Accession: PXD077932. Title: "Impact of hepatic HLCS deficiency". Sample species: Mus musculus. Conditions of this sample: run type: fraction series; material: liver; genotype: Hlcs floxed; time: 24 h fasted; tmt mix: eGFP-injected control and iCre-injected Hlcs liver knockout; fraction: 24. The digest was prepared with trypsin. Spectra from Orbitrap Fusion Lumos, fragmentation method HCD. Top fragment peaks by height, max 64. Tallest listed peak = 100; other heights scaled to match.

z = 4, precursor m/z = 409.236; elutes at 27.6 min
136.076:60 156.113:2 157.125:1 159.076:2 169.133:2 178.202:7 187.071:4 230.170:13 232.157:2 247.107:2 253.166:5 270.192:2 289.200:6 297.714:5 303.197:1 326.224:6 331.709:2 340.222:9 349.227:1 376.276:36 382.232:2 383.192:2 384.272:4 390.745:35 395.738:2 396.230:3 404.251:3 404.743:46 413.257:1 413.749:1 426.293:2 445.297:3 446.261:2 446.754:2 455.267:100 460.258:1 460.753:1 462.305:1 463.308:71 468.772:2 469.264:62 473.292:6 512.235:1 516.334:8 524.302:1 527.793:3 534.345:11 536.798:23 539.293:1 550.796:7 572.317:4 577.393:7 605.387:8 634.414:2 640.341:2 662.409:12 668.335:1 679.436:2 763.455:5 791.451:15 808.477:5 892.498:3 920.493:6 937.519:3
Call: LRRPVGEEYASK[TMT6plex] (0.99)
Formula: C69[13C]4H121N20[15N]O21
Calculated mass: 1632.9150 Da
Matched intensity: 63%
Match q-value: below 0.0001
Source protein: Haloacid dehalogenase-like hydrolase domain-containing protein 3 (Hdhd3, Q9CYW4)
Marked peaks: 463.31 [y2+]; 469.26 [b8++]; 136.08 [imm(Y)]; 404.74 [b7++]; 376.28 [y1+]; 791.45 [b7-NH3+]; 230.17 [cleaved tag]; 662.41 [b6-NH3+]; 534.35 [y3+]; 340.22 [b6++]; 516.33 [y3-H2O+]; 605.39 [b5-NH3+]; 550.80 [b9++]; 920.49 [b8-NH3+]; 253.17 [b2-NH3+]; 808.48 [b7+]; 187.07 [internal GE]; 937.52 [b8+]; 396.23 [b7-NH3++]; 445.30 [y2-H2O+]; 331.71 [b6-NH3++]; 426.29 [b3+]; 232.16 [y2++]; 383.19 [internal PVGE]; 679.44 [b6+]; 395.74 [b7-H2O++]; 159.08 [internal AS]; 270.19 [b2+]; 460.26 [b8-H2O++]; 512.24 [internal PVGEE]; 460.75 [b8-NH3++]; 303.20 [b5-NH3++]